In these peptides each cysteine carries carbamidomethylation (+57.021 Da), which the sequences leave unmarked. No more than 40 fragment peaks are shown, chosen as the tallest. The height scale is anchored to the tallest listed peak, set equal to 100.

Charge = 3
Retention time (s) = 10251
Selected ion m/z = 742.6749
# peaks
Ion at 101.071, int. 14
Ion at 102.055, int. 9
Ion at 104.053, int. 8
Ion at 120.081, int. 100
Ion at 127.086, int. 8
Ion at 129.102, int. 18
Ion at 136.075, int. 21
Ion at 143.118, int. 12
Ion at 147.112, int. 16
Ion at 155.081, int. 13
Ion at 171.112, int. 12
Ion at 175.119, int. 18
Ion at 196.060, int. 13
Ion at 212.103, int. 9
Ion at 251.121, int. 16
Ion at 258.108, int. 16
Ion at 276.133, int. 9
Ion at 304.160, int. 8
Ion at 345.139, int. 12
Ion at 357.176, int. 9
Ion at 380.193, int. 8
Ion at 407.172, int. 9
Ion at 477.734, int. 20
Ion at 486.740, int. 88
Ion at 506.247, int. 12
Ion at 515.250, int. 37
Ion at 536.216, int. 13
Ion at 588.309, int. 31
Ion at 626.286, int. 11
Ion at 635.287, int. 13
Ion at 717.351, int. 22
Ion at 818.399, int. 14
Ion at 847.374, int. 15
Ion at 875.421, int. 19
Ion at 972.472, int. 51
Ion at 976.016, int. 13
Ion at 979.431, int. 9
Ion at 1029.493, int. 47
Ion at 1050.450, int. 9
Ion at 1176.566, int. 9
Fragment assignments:
y1 +R: 175.119
y2 +E: 304.160
y5 +GQV: 588.309
y6 +E: 717.351
y7 +T: 818.399
y8 +G: 875.421
y9 +P: 972.472
y9(2+): 486.740
y10 +G: 1029.493
y10(2+): 515.250
y11 +F: 1176.566
b3 +MFQ: 407.172
b4 +E: 536.216
b5 +V: 635.287
b10: 1050.450
y9-H2O(2+): 477.734
y10-H2O(2+): 506.247
a2: 251.121
int. GP-CO: 127.086
int. GP: 155.081
int. GPG: 212.103
int. QE: 258.108
int. FQ: 276.133
int. SAAD: 345.139
int. QEV: 357.176
Imm-Q: 101.071
Imm-E: 102.055
Imm-M: 104.053
Imm-F: 120.081
Top candidate: MFQEVSAADAFGPGTEGQVER
Confidence: firm
Lower-ranked matches: n/a
Modifications: none | Chemical formula: C95H144N26O34S | Theoretical neutral mass: 2225.0059 Da | Error: -1.4 ppm | Species: Homo sapiens | Neutral mass: 2225.003 Da | Order taken from the database: M1-Q3, S6-A10, G17-V19

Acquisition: Species of origin: Homo sapiens. Sample details: material: cell line; strain: 59M. Protein digestion was performed with trypsin. Note that fragmentation was by HCD.